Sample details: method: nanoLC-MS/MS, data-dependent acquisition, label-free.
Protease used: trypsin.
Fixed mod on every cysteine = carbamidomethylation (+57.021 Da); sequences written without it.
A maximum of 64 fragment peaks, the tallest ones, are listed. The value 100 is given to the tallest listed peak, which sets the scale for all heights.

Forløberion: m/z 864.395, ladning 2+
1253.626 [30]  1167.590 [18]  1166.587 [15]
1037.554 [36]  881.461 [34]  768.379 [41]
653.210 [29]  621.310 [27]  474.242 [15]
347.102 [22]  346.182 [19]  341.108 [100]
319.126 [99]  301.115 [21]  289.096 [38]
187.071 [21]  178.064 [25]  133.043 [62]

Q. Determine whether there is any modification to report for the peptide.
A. Modifications to report: none.

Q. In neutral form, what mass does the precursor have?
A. From (m/z − 1.00728) × 2 we get 1726.775 Da.

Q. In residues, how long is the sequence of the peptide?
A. It contains 15 residues.

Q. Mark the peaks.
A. {"346.182": "y3", "474.242": "y4", "621.310": "y5", "768.379": "y6", "881.461": "y7", "1037.554": "y9", "1166.587": "y10", "1253.626": "y11", "187.071": "b2", "347.102": "b3", "133.043": "imm. C(cam)", "1167.590": "y10 iso1"}

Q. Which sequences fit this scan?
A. GECQSEGVLFFQGNR (very high)

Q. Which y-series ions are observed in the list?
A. y3, y4, y5, y6, y7, y9, y10 and y11.

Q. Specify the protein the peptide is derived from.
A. Hemopexin (Hpx, P20059), residues 151 to 165.

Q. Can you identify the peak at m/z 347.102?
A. Ion b3 is the peak at m/z 347.102: the first 3 residues (GEC), charge 1+.

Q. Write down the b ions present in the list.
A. b2 and b3.